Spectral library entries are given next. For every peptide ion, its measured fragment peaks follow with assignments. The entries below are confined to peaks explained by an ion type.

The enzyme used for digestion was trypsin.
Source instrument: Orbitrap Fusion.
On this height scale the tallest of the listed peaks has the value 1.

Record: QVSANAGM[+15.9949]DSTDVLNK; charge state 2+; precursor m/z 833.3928
(159.08,0.09) int(SA)
(200.14,1.00) a2
(228.13,0.56) b2
(261.16,0.56) y2
(273.12,0.22) int(SAN)
(297.15,0.16) b3-H2O
(298.14,0.19) b3-NH3
(374.24,0.49) y3
(473.31,0.19) y4
(588.33,0.19) y5
(689.38,0.20) y6
(824.38,0.23) p-H2O²⁺
(891.44,0.19) y8
(1095.50,0.58) y10
(1166.53,0.51) y11
(1280.57,0.27) y12
(1438.65,0.24) y14
ID confidence: high

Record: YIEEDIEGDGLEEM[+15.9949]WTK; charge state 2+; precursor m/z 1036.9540
(215.14,0.05) int(IE-CO)
(241.08,0.12) int(EE-H2O)
(243.13,0.15) int(IE)
(245.08,0.04) int(ED)
(248.16,0.12) y2
(249.16,1.00) a2
(259.09,0.11) int(EE)
(277.15,0.54) b2
(300.16,0.27) int(IEG)
(356.11,0.30) int(EED-H2O)
(358.16,0.05) int(EDI)
(372.18,0.05) int(IEE)
(374.12,0.27) int(EED)
(406.20,0.21) b3
(434.24,0.19) y3
(487.20,0.16) int(IEED)
(535.24,0.05) b4
(581.27,0.12) y4
(632.26,0.04) b5-H2O
(646.31,0.04) y5-CH4SO
(650.26,0.26) b5
(710.32,0.15) y5
(775.36,0.04) y6-CH4SO
(839.36,0.11) y6
(1009.47,0.24) y8
(1117.51,0.27) y10-CH4SO
(1124.49,0.08) y9
(1181.51,0.33) y10
(1246.55,0.23) y11-CH4SO
(1292.55,0.10) y11-H2O
(1310.55,0.29) y11
(1359.64,0.05) y12-CH4SO
(1423.66,0.04) y12
(1474.67,0.10) y13-CH4SO
(1538.66,0.08) y13
(1732.76,0.07) y15-CH4SO
(1796.75,0.04) y15
ID confidence: high

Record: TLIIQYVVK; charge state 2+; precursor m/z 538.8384
(84.04,0.05) imm(Q-NH3)
(84.08,0.05) imm(K-NH3)
(86.10,0.86) imm(L/I)
(101.07,0.07) imm(Q)
(129.10,0.07) y1-H2O
(147.11,0.15) y1
(187.14,1.00) a2
(215.14,0.33) b2
(242.15,0.06) int(IQ)
(246.18,0.07) y2
(345.25,0.06) y3
(405.21,0.07) int(IQY)
(508.31,0.06) y4
(749.45,0.15) y6
(862.53,0.06) y7
ID confidence: high

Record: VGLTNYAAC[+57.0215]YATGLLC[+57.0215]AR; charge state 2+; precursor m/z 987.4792
(175.12,0.18) y1
(215.14,0.09) int(LT)
(216.10,0.11) int(TN)
(406.19,0.13) y3
(689.37,0.33) y6
(790.42,0.14) b8
(861.46,0.19) y8
(1024.53,0.43) y9
(1184.56,0.49) b11
(1255.59,1.00) y11
(1326.64,0.90) y12
(1489.69,0.36) y13
ID confidence: high

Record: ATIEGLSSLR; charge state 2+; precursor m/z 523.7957
(155.08,0.08) b2-H2O
(171.11,0.02) int(GL)
(173.09,0.15) b2
(173.13,0.03) int(LS-CO)
(175.12,0.16) y1
(187.07,0.02) int(EG)
(187.14,0.20) int(TI-CO)
(197.13,0.03) int(TI-H2O)
(201.12,0.02) int(LS)
(215.14,0.18) int(TI)
(243.13,0.11) int(IE)
(268.16,0.21) b3-H2O
(271.18,0.02) y2-NH3
(286.18,0.02) b3
(288.20,0.03) y2
(300.15,0.06) int(IEG)
(375.23,0.07) y3
(462.26,0.22) y4
(575.35,0.13) y5
(632.37,0.93) y6
(743.40,0.13) y7-H2O
(761.41,1.00) y7
(874.50,0.34) y8
ID confidence: high